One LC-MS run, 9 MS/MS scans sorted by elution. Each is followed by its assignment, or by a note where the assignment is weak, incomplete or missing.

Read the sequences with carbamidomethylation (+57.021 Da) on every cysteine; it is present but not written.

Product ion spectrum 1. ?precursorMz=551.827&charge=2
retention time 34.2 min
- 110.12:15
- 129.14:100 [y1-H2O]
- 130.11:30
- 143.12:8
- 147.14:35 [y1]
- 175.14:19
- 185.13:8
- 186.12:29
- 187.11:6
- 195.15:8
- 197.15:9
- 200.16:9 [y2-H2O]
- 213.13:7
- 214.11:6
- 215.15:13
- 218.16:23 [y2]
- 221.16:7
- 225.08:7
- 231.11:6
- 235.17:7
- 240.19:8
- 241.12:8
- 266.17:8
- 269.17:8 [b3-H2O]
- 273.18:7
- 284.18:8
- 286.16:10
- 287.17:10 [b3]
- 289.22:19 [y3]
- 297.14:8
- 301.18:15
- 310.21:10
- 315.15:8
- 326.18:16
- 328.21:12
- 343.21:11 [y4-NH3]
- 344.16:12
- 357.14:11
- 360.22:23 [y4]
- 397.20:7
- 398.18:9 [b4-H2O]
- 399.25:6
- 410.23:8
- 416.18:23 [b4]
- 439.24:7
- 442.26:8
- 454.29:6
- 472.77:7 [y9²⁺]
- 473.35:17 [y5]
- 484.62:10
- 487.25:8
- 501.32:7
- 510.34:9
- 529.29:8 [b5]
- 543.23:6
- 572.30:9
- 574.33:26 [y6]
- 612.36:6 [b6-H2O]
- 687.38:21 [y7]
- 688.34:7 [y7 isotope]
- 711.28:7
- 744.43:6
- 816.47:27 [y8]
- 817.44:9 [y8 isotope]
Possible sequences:
1. TGKEITIAAAK, 0.99

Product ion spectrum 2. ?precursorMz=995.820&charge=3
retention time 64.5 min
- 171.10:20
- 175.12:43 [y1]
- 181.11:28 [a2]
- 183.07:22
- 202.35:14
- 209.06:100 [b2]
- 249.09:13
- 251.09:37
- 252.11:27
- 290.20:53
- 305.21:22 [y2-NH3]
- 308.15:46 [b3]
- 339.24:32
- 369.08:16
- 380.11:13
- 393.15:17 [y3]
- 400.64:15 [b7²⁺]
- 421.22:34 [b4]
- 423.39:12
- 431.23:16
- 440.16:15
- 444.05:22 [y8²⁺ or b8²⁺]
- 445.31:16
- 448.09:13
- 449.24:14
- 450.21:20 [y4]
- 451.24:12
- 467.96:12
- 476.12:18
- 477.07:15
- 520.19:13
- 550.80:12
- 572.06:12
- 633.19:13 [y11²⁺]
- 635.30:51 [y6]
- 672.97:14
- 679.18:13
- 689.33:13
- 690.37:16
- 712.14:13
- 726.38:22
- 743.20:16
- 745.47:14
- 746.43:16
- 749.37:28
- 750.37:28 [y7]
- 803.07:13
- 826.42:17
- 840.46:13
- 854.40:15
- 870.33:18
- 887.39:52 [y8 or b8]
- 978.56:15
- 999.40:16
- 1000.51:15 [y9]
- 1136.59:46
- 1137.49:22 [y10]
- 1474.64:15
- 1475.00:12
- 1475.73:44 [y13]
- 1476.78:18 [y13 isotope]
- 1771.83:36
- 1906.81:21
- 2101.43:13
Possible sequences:
1. HAVIHNQSNGSTYTPLQHIHN(deam)GQGAFR, 0.90

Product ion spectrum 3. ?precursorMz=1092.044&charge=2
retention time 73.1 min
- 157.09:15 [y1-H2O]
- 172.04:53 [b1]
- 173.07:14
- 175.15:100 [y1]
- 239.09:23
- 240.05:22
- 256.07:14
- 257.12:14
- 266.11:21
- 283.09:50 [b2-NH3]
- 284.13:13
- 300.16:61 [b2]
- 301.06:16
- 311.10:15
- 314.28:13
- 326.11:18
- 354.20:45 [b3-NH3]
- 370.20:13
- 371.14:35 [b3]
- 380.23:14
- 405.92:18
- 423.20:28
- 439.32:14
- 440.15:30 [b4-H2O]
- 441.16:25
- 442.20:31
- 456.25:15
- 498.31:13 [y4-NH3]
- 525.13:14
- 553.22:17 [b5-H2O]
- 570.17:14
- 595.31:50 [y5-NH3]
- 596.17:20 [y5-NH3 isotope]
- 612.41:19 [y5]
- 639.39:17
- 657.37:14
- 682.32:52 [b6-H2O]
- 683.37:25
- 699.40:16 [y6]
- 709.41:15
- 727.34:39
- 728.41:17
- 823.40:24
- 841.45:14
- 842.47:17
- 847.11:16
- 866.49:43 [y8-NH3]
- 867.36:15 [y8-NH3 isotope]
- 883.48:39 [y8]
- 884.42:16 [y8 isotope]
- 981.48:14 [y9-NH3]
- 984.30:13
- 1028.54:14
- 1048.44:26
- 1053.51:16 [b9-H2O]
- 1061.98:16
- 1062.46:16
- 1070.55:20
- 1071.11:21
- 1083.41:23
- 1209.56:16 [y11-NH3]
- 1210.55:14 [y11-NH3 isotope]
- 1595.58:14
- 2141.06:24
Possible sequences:
1. (carb)-QQASLEEQNNDALSPAIRR, 0.40

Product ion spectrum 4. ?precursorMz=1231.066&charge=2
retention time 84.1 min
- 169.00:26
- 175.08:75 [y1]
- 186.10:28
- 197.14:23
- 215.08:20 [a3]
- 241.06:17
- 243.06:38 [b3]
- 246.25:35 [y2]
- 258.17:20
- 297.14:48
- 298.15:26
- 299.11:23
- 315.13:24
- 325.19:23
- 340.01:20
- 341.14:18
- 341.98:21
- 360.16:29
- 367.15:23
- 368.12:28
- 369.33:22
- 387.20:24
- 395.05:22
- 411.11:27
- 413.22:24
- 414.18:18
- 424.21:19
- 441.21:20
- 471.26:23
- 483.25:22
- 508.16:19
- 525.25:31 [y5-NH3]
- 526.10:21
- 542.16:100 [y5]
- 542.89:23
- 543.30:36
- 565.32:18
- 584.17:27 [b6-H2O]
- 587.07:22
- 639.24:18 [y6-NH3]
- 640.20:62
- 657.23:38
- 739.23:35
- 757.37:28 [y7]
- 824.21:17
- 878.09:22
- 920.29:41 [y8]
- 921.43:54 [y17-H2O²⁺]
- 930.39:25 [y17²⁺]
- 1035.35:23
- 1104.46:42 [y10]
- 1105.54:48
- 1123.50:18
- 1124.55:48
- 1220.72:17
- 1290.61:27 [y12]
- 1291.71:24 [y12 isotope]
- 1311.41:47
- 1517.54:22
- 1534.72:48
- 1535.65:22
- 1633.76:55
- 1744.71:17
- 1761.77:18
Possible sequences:
1. GGQEDDVQVNEADALYTNPAQAR, 0.90

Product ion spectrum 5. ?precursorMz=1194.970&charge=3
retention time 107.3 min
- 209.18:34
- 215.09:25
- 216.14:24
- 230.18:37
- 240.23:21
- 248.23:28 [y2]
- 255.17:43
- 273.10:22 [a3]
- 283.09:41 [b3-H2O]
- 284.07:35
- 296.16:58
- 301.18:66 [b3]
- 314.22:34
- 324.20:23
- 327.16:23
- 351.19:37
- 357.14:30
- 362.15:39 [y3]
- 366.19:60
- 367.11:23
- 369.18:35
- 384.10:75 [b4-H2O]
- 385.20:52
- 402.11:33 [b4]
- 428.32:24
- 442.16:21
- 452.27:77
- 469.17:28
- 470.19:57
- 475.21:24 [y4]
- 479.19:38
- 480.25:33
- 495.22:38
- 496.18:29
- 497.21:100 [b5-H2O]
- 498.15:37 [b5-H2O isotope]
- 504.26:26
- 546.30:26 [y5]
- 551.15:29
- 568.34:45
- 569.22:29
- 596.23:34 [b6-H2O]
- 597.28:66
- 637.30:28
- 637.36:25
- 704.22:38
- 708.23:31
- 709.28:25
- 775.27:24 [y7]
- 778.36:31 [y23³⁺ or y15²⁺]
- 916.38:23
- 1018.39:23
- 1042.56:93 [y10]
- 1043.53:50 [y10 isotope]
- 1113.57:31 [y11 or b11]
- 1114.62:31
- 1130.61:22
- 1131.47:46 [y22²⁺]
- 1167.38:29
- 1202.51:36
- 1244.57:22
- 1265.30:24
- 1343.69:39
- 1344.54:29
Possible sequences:
1. EGNTLVIVTADHAHASQIVAPDTKAPGLTQALNTK picked at isotope +1, 0.85

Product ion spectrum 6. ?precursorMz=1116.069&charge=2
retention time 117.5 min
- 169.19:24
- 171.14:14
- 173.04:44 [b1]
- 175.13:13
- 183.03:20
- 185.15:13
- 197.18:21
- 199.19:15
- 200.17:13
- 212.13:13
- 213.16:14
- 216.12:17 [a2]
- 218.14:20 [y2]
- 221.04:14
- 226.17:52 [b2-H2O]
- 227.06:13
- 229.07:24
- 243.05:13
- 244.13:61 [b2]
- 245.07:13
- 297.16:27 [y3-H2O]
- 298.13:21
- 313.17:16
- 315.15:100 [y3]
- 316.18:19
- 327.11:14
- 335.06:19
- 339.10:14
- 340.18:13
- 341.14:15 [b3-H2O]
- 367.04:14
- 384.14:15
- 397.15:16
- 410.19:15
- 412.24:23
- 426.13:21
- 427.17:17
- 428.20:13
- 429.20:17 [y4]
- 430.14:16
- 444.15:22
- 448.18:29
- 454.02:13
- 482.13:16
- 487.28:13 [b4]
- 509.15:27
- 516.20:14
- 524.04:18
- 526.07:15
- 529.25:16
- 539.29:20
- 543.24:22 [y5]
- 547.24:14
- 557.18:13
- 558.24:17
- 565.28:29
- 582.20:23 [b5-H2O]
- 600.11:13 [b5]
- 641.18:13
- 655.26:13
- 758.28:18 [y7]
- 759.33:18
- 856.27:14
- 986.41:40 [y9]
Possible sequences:
1. (carb)-EADKLGYNLVVLDSQNNPAK, 0.35

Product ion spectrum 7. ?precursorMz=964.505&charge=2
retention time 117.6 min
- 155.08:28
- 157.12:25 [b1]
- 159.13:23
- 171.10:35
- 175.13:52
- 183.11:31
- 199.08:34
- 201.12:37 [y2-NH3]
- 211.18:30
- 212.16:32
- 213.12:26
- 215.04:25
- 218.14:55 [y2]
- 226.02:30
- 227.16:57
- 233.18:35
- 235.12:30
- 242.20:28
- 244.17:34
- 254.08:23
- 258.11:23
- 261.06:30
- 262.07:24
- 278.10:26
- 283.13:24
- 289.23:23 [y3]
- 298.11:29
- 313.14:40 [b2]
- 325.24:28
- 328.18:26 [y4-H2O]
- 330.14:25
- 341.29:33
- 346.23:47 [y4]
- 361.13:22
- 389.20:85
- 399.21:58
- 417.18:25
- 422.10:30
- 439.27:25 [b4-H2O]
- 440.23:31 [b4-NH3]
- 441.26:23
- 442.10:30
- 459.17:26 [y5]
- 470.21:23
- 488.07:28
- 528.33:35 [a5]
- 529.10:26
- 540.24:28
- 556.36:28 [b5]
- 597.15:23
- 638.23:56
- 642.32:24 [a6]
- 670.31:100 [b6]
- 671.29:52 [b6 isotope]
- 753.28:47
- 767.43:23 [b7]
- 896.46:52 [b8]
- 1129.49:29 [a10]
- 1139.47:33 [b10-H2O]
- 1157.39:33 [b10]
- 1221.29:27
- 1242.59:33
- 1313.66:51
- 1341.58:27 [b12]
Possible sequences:
1. (carb)-LRGSVNPECTLAQLGAAK, 0.85

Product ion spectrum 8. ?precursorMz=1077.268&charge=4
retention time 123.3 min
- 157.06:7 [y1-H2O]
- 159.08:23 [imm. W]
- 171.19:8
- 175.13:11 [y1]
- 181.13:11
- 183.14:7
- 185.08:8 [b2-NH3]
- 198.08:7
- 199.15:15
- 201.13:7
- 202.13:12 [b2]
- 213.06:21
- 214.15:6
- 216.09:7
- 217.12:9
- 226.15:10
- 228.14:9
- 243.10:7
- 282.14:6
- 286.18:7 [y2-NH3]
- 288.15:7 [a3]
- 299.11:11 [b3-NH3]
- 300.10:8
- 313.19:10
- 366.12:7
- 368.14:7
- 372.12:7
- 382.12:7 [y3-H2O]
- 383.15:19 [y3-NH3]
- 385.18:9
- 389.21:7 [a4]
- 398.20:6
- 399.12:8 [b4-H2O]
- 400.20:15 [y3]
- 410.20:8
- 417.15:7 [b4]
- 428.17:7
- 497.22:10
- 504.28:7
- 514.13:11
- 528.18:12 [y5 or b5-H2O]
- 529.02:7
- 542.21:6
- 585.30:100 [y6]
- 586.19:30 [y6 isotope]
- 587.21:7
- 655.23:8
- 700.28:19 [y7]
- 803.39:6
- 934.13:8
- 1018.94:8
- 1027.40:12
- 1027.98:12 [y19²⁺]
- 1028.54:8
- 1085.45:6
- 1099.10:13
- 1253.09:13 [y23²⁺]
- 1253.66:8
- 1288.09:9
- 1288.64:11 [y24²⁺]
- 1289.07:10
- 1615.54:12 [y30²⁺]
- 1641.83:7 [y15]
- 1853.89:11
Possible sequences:
1. SNNTEPTWFPDSQNLAFTSDQAGRPQVYKVNIN(deam)GGAPQR, 0.85

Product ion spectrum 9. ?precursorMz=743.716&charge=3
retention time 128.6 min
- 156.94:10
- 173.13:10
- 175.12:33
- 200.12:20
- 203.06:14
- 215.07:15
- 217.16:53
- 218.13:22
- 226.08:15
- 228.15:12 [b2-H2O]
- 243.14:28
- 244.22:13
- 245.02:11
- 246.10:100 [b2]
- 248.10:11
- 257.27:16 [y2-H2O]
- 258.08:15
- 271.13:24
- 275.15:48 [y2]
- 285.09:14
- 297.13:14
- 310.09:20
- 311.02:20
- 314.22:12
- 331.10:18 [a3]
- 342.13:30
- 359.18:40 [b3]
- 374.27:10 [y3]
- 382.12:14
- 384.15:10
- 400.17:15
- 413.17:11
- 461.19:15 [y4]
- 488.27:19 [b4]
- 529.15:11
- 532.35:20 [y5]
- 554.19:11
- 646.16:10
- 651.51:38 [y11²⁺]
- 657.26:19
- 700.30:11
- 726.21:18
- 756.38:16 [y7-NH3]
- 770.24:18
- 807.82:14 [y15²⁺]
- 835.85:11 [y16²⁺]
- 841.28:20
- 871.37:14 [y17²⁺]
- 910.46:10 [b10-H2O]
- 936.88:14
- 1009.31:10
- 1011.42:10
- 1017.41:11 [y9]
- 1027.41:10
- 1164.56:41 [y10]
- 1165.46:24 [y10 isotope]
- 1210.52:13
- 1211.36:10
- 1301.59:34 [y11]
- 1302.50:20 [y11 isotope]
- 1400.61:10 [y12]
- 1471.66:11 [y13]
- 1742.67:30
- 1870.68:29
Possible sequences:
1. (carb)-AMIEAGAAAVHFEDQLASVKK, 0.85

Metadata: Species: Escherichia coli. The study compares the proteome of an ancestral methanol-dependent Escherichia coli strain (BW25113 ΔfrmA ΔtpiA expressing mdh, hps and phi) grown on methanol plus pyruvate with that of an evolved synthetic methylotroph grown on methanol alone. Five biological replicate cultures per strain were harvested at mid-exponential phase and analysed by label-free proteomics. The sample: material: cells. Digestion was done with trypsin. Data were collected on Orbitrap Fusion Lumos. Fragment tolerance: 0.5 m/z.